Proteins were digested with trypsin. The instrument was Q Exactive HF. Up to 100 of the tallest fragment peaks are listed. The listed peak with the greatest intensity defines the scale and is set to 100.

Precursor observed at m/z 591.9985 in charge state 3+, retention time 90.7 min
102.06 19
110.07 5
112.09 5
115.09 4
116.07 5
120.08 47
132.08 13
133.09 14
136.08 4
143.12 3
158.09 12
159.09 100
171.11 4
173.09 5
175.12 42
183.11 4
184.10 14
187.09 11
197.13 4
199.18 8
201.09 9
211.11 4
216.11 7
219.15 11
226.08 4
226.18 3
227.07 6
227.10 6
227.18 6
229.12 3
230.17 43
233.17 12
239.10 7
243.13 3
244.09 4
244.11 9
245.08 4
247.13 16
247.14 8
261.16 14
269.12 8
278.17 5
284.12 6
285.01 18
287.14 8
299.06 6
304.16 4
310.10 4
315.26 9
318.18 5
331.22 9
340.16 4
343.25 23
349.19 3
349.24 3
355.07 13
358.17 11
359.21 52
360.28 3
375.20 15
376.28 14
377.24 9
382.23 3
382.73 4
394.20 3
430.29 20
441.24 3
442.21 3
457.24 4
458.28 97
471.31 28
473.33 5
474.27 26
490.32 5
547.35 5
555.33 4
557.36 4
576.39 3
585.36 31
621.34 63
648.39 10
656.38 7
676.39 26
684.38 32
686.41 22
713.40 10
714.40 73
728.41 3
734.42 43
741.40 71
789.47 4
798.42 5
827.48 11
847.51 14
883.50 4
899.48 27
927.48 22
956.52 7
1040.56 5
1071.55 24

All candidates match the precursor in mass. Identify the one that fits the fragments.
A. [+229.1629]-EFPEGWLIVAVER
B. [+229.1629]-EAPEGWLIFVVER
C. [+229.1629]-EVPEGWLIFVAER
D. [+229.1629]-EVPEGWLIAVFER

C, sequence [+229.1629]-EVPEGWLIFVAER.

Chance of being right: 99%
Peak labels:
imm(E) 102.06
imm(R-NH3) 112.09
imm(F) 120.08
internal-VA-CO 143.12
y1-NH3 158.09
imm(W) 159.09
internal-VA 171.11
internal-AE-CO 173.09
y1 175.12
internal-VP 197.13
internal-LI-CO 199.18
internal-AE 201.09
internal-GW-CO 216.11
internal-FV-CO 219.15
internal-PE 227.10
internal-LI 227.18
intact tag 230.17
internal-IF-CO 233.17
internal-GW 244.11
internal-FV 247.14
internal-IF 261.16
internal-PEG 284.12
y2-NH3 287.14
y2 304.16
internal-FVA 318.18
a1 331.22
y3-NH3 358.17
b1 359.21
y3 375.20
a2 430.29
y4-NH3 457.24
b2 458.28
y4 474.27
b3 555.33
y5 621.34
a4 656.38
b4 684.38
a5 713.40
y6 734.42
b5 741.40
y7 847.51
a6 899.48
b6 927.48
b7 1040.56